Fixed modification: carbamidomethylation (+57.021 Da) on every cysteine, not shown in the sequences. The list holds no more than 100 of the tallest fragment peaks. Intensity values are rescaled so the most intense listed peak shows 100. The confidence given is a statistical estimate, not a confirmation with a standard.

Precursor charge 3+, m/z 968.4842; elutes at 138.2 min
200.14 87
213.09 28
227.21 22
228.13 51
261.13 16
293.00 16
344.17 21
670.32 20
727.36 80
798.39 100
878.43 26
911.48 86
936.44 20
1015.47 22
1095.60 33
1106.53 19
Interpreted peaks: y6 = 727.36; y7 = 798.39; y8 = 911.48; y10 = 1095.60; PD internal = 213.09
Plausible peptides:
#1 VPDIDSTYKFDPDTTLAILAGFAYNR - 60%
Neutral mass: 2902.431 Da

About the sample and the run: Species sampled: Paracoccus denitrificans PD1222. Sample conditions: strain: PD1222; material: cells; time: mid-exponential phase; extract: SDS lysate, tryptic peptides (SP3). Proteolysis was carried out with trypsin. Instrument = Q Exactive.